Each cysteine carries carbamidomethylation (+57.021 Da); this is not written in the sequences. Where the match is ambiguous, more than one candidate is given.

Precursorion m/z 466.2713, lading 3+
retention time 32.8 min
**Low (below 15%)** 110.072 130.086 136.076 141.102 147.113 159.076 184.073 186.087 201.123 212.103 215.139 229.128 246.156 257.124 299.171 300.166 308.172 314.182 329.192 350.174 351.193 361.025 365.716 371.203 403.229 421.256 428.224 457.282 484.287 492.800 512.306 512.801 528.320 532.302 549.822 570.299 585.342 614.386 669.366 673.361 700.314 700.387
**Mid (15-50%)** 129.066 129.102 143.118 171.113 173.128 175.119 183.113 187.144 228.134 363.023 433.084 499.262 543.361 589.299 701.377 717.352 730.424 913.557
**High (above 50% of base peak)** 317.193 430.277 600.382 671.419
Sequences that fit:
  GAVAGQK[+114.0429]AGLIAAR (prob. 0.99)
Calculated mass: 1395.7946 Da | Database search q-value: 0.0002 | From protein: 60s ribosomal protein l2 l8 (A0A0F7SJP3) | Residues: 227-240 | Species: Phaffia rhodozyma | Order not fixed by the main ion series: G1-A2, G5-Q6
Annotation: y6 at 600.382 | y7 at 671.419 | y3 at 317.193 | y4 at 430.277 | b3 at 228.134 | y1 at 175.119 | y8 at 913.557 | int AV-CO at 143.118 | b2 at 129.066 | y5 at 543.361 | int AGQK[+114.0429] at 499.262 | int AV at 171.113 | y2 at 246.156 | int GQK[+114.0429] at 428.224 | y8 2+ at 457.282 | y10 2+ at 549.822 | y11 2+ at 585.342 | int K[+114.0429]A at 314.182 | int GQ at 186.087 | int AGQ at 257.124 | int K[+114.0429]AGL at 484.287 | y9-NH3 2+ at 512.801 | b4 at 299.171 | int QK[+114.0429] at 371.203 | y2-NH3 at 229.128 | b11-NH3 2+ at 532.302 | y3-NH3 at 300.166

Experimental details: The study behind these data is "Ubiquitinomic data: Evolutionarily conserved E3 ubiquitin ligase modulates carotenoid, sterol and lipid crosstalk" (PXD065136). Taxonomy: Phaffia rhodozyma. Conditions of this sample: strain: CBS 6938; material: cells; time: 12 h culture; extract: K-ε-GG ubiquitin remnant peptide enrichment. Digestion of the proteins employed trypsin. The fragmentation method was HCD, and the measurements were made on Q Exactive HF-X.